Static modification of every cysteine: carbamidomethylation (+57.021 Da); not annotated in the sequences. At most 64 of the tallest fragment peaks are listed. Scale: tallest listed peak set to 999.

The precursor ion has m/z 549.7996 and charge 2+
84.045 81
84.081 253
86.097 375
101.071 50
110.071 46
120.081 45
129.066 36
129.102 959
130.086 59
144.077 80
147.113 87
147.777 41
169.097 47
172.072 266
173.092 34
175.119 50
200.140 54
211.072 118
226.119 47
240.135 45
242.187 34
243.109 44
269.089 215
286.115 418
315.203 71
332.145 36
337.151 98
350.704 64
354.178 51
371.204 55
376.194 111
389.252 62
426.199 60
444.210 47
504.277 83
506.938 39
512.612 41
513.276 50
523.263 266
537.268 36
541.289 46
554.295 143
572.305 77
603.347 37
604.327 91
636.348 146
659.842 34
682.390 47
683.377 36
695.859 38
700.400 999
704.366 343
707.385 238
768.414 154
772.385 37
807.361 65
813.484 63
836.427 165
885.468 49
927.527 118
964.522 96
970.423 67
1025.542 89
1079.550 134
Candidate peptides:
- [Acetyl]-QNIPVDNKK with an M+1 precursor | 40%
- [Acetyl]-QN[Deamidated]IPVDNKK | 30%
- [Acetyl]-Q[Deamidated]NIPVDNKK | 15%
Precursor neutral mass: 1097.585 Da (M+1 peak)
Fragment annotation under the best match: 84.045 Q-NH3 immonium, 84.081 K-NH3 immonium, 86.097 L/I immonium, 101.071 Q immonium, 129.102 y1-H2O, 130.086 y1-NH3, 147.113 y1, 350.704 y6++, 389.252 y3, 426.199 int PVDN, 504.277 y4, 554.295 int PVDNK, 603.347 y5, 682.390 y6-H2O, 683.377 y6-NH3, 700.400 y6, 813.484 y7, 927.527 y8

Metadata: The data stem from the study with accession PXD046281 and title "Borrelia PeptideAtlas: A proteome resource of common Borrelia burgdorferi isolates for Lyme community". Species: Borreliella burgdorferi. Recorded for this sample: run type: fraction series; strain: B31-5A4; extract: total proteome, high pH reversed-phase fractionation; fraction: fraction 7.